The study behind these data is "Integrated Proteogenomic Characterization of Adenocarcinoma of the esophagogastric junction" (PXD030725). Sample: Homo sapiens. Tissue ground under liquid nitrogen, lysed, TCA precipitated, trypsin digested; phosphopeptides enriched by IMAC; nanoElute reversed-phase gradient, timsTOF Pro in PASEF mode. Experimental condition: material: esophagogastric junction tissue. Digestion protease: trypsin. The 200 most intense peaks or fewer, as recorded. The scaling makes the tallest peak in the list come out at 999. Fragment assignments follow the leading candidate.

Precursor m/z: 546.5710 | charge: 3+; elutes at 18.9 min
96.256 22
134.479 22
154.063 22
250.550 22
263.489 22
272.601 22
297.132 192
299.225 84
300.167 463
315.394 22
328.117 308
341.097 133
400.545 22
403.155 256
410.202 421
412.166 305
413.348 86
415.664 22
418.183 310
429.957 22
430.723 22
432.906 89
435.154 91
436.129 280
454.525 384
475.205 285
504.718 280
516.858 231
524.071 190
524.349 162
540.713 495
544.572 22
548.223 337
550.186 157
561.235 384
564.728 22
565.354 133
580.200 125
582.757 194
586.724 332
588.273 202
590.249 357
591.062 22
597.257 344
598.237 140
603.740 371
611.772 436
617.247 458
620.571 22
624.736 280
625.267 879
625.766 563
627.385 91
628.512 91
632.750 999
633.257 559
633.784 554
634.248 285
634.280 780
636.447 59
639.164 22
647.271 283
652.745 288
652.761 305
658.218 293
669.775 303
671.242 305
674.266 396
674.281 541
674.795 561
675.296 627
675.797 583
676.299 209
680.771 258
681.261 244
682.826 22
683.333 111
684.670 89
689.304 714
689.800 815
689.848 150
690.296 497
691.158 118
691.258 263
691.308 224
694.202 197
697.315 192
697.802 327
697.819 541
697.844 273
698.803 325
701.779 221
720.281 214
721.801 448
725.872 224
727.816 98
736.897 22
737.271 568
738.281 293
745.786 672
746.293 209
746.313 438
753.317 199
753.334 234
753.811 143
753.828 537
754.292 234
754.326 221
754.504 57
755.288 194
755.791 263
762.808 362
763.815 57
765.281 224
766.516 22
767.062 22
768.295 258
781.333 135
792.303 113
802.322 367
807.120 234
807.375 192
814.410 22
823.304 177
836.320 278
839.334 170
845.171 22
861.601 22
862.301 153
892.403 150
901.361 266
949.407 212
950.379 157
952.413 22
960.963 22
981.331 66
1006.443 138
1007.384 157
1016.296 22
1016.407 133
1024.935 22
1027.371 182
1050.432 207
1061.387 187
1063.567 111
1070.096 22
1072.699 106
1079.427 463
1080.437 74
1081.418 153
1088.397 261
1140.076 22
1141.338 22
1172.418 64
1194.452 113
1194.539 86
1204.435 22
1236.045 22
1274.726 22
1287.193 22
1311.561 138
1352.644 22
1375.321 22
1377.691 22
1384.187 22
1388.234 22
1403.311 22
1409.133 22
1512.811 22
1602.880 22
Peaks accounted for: 689.304 (y6), 1050.432 (y9 +HSH), 669.775 (y11^2 +QC(+57.02)), 762.808 (y12^2 +W), 300.167 (b2 +IW), 949.407 (b7), 475.205 (b7^2), 1006.443 (b8 +G), 625.267 (b10^2 +WG), 753.334 (b12^2 +QQ), 754.292 (y12-17^2), 680.771 (b11-17^2), 625.766 (b10^2 isotope)
Putative peptide: IWQC(+57.02)HSHGWGQQN (confidence 0.65)
Neutral mass: 1636.691 Da